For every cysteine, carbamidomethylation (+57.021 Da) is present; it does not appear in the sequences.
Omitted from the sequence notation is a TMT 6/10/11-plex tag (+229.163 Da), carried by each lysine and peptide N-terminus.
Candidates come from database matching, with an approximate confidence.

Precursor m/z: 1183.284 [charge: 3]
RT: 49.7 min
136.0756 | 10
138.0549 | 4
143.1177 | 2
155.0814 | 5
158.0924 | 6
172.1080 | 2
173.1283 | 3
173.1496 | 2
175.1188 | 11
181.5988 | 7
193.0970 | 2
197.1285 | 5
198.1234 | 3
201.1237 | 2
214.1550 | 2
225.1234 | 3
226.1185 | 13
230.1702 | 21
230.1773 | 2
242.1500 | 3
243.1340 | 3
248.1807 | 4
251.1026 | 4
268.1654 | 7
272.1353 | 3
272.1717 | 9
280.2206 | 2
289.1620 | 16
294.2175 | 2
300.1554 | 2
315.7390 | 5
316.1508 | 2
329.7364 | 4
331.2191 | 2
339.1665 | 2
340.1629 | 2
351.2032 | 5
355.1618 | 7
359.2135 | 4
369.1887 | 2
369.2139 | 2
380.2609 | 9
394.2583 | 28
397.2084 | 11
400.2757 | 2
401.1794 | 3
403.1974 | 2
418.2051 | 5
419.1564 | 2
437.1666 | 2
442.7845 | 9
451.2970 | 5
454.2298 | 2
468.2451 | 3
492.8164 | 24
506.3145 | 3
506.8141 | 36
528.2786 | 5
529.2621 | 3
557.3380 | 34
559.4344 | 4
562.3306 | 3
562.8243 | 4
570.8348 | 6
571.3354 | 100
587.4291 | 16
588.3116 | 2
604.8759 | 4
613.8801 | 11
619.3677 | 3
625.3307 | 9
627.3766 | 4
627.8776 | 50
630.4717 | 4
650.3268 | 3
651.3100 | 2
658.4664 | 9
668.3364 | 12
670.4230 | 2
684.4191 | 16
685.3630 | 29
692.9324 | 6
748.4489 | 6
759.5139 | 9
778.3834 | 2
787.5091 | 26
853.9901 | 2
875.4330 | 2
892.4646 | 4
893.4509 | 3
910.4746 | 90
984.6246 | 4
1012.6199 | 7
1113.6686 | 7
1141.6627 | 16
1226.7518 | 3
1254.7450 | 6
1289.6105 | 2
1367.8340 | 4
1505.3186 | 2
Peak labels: 175.12 y1 | 289.16 y3 | 418.21 y4 | 588.31 y6 | 685.36 y7 | 910.47 y9 | 1289.61 y12 | 587.43 b1 | 294.22 b1 2+ | 658.47 b2 | 329.74 b2 2+ | 787.51 b3 | 394.26 b3 2+ | 442.78 b4 2+ | 1012.62 b5 | 506.81 b5 2+ | 1141.66 b6 | 571.34 b6 2+ | 1254.75 b7 | 627.88 b7 2+ | 1367.83 b8 | 684.42 b8 2+ | 748.45 b9 2+ | 158.09 y1-NH3 | 272.14 y3-NH3 | 401.18 y4-NH3 | 668.34 y7-NH3 | 892.46 y9-H2O | 893.45 y9-NH3 | 562.33 b6-H2O 2+ | 562.82 b6-NH3 2+ | 619.37 b7-NH3 2+ | 853.99 b11-NH3 2+ | 559.43 a1 | 630.47 a2 | 759.51 a3 | 984.62 a5 | 1113.67 a6 | 1226.75 a7 | 155.08 internal PG | 173.13 internal TV-CO | 198.12 internal PQ-CO | 201.12 internal TV | 214.16 internal LQ-CO | 225.12 internal EL-H2O | 226.12 internal PQ | 242.15 internal LQ | 243.13 internal EL | 268.17 internal PGL | 300.16 internal GLE | 316.15 internal TVD | 355.16 internal EPQ | 397.21 internal PGLE | 437.17 internal DGYT | 454.23 internal PGLEG | 468.25 internal PQEL | 136.08 imm Y | 230.17 tag ion
Interpretation: KAEPQELLQLDGYTVDYTDPQPGLEGGR (99%)
Molecular formula: C151[13C]8H249N37[15N]2O52 | Matched intensity: 76% | Bonds covered: 16 of 27 | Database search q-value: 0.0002 | Observed mass: 3546.830 Da | Order taken from the database: L10-D16, Y17-D19, P20-Q21, G23-L24

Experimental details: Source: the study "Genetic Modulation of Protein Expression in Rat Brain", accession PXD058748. Species of origin: Rattus norvegicus. Experimental condition: material: whole brain. Proteins were subjected to digestion with trypsin. Precursors were fragmented using HCD; instrument: Orbitrap Fusion.